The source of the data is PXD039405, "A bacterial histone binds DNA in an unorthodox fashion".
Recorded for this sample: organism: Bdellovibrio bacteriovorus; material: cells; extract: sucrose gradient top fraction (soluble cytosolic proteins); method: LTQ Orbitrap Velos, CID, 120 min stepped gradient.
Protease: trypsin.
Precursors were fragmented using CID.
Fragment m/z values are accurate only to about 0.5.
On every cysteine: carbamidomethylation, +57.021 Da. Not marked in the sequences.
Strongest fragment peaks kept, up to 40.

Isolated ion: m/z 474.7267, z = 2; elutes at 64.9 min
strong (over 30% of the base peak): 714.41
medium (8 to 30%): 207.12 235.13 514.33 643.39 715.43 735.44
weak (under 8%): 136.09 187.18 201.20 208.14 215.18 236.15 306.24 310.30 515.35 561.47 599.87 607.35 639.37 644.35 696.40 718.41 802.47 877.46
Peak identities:
- imm(Y), 136.09
- a2, 207.12
- b2, 235.13
- b3, 306.24
- y2, 310.30
- y4, 514.33
- y4 M+1, 515.35
- b6, 639.37
- y5, 643.39
- y5 M+1, 644.35
- y6-H2O, 696.40
- y6, 714.41
- y6 M+1, 715.43
- b7, 802.47
Candidate sequences: {"AYAEGFYK": 0.99}
Elemental formula: C46H61N9O13; Monoisotopic mass: 947.4389 Da; Cleavages seen: 5 of 7; Taxon: Bdellovibrio bacteriovorus; Residues whose order the peaks leave open: A1-Y2, G5-F6